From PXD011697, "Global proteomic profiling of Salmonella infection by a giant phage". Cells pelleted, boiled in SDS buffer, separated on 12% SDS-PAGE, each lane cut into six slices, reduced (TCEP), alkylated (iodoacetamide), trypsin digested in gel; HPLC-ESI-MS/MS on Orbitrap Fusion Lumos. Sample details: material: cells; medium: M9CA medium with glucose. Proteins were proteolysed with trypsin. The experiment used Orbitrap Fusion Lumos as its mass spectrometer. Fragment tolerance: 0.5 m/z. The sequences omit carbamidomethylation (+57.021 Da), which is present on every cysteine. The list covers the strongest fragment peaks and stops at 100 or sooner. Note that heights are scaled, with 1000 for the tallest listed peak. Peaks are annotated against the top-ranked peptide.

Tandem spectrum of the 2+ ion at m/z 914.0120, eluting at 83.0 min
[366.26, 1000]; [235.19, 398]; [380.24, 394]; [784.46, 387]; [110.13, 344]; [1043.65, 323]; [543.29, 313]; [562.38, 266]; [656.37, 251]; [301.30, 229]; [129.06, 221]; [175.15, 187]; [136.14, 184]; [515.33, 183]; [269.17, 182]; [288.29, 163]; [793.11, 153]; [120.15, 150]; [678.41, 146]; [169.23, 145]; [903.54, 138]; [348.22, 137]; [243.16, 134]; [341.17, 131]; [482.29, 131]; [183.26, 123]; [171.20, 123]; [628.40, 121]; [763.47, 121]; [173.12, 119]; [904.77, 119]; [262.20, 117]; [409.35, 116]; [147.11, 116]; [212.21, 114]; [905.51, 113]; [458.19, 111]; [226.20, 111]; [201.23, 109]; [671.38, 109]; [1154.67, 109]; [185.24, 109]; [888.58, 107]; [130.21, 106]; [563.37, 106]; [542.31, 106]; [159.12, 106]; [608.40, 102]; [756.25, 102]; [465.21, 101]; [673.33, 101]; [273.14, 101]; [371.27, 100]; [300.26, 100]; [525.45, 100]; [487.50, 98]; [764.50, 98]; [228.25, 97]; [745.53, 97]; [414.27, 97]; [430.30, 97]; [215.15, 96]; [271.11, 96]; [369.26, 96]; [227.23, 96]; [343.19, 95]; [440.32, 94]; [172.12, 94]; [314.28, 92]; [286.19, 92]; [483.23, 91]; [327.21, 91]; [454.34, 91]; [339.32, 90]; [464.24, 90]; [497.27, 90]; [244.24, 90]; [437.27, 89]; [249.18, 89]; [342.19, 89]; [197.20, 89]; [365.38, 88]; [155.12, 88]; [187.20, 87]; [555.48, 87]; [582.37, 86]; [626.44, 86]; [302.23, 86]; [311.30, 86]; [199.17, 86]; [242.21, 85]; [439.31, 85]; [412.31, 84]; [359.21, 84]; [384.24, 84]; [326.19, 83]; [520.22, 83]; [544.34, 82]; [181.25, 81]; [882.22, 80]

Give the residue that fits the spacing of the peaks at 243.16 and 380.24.
The residue mass of histidine (H) is 137.06, which matches the gap of 137.08.

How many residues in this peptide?
It contains 16 residues.

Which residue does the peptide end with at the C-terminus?
Leucine or isoleucine (L/I)

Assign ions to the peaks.
110.13 H immonium | 136.14 Y immonium | 215.15 a2 | 243.16 b2 | 269.17 y2 | 348.22 y3-H2O | 366.26 y3 | 380.24 b3 | 515.33 a4 | 543.29 b4 | 562.38 y5 | 563.37 y5 iso1 | 628.40 a5 | 656.37 b5 | 784.46 b6 | 793.11 y14++ | 1043.65 y10 | 1154.67 y11-NH3

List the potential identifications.
IEHYLQPGTLLPVPHL
Confidence in the match: 0.99
Runners-up: n/a

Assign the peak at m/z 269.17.
The ion observed at m/z 269.17 is y2. It represents the last 2 residues (HL), charge 1+.

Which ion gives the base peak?
At m/z 366.26 the ion is y3, which denotes the last 3 residues (PHL), charge 1+.